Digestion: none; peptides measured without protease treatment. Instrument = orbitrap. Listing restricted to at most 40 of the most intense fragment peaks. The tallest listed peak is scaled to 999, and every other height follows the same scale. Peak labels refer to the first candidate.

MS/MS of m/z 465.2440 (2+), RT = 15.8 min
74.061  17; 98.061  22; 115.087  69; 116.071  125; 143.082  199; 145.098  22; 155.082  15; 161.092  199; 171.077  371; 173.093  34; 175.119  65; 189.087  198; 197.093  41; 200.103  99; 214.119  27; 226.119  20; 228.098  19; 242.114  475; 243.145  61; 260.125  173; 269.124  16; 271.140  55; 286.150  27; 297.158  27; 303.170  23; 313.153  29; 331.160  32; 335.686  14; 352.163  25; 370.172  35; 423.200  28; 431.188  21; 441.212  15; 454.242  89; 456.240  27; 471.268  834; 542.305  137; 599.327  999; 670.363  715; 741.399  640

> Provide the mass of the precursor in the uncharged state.
Result 928.473 Da; calc: (m/z − 1.00728) × 2.

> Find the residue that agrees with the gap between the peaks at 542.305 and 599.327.
The gap comes to 57.022. The residue that fits is glycine (G), residue mass 57.021.

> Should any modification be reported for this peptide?
No, none to report.

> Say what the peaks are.
y1 at 175.119; y4 at 471.268; y5 at 542.305; y6 at 599.327; y7 at 670.363; y7^2+ at 335.686; y8 at 741.399; b2 at 189.087; b3 at 260.125; b4 at 331.160; y2-17 at 286.150; y4-17 at 454.242; b2-18 at 171.077; b3-18 at 242.114; b4-18 at 313.153; b5-18 at 370.172; b6-18 at 441.212; a2 at 161.092; precursor-18^2+ at 456.240; AA-28 internal at 115.087; AA internal at 143.082; TA-28 internal at 145.098; TA-18 internal at 155.082; TA internal at 173.093; AQ internal at 200.103; GAP internal at 226.119; AAGA internal at 271.140; PAQ internal at 297.158; immonium T at 74.061

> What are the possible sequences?
STAAGAPAQR, probability 99%

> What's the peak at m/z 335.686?
You are looking at y7^2+ at m/z 335.686, which corresponds to the last 7 residues (AGAPAQR), charge 2+.